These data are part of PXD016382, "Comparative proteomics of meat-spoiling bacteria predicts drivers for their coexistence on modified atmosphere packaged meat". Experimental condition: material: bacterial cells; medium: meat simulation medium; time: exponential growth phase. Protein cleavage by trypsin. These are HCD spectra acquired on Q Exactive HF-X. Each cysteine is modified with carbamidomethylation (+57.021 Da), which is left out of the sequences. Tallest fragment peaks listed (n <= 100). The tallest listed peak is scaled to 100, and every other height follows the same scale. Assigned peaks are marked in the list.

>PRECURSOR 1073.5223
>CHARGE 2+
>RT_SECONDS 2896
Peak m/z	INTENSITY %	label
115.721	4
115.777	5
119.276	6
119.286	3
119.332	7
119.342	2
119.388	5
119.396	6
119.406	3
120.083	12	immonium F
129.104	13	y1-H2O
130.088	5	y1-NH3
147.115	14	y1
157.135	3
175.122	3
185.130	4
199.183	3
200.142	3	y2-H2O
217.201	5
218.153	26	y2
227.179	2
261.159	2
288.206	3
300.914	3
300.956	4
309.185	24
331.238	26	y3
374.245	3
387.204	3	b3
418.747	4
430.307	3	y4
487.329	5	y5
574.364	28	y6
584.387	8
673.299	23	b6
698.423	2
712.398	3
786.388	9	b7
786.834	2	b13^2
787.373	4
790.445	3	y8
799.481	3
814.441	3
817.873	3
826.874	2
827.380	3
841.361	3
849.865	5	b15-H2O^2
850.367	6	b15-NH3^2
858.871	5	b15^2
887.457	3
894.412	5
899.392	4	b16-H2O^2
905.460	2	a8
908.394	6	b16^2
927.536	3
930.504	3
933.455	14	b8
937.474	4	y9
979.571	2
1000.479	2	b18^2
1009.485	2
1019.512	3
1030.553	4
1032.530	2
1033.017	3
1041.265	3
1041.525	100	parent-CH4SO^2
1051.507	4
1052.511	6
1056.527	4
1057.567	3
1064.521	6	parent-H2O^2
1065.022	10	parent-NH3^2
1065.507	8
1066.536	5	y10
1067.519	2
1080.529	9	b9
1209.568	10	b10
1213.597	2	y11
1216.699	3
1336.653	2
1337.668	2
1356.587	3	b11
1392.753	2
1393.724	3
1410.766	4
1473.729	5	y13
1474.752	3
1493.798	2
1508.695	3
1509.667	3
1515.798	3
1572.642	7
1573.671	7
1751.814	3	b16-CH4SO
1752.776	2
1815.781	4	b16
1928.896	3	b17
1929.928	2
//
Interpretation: TREGNDLFFEM(ox)TDSGVIAK - confident, 99%
Mods: oxidation on M11; Formula: C92H144N24O33S; Monoisotopic mass: 2145.0048 Da; Share of listed intensity explained: 61%; Bonds covered: 13 of 18; Organism: Brochothrix thermosphacta; Measured neutral mass: 2145.030 Da